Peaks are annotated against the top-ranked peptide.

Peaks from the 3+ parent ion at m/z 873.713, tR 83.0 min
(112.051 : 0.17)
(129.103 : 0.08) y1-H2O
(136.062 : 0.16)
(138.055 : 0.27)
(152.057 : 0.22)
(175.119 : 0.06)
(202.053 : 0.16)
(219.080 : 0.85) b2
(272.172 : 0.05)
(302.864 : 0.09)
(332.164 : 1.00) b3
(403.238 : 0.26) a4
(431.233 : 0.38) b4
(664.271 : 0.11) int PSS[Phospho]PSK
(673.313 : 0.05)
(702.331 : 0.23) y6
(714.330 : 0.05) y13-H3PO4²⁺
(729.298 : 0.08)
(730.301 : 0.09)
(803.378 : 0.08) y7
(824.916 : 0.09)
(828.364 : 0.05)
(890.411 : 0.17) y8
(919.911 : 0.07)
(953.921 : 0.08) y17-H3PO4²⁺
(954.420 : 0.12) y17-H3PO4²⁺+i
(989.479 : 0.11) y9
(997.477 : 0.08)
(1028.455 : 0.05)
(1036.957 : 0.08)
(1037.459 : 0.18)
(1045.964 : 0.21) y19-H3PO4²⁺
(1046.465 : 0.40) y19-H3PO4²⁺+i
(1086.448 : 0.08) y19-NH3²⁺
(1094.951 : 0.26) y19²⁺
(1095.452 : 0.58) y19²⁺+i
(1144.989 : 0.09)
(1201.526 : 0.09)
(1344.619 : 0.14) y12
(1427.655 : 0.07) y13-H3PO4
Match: AM[Oxidation]IVPSS[Phospho]PSKT[Phospho]PEEVSTPAEEEK (75%); alternatively AM[Oxidation]IVPSSPS[Phospho]KT[Phospho]PEEVSTPAEEEK (10%); alternatively other (15%)
The peaks do not settle the modification site.
Protein: Ankyrin-2 (ANK2, Q01484)
Organism: Homo sapiens

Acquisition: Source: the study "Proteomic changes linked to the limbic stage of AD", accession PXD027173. Organism of origin: Homo sapiens. Experimental condition: material: brain tissue, entorhinal cortex; clinical group: Alzheimer's disease (Braak stage III-IV); extract: Fe(III)-IMAC phosphopeptide enrichment. Protease for the digest: trypsin. Acquisition: HCD on Q Exactive HF.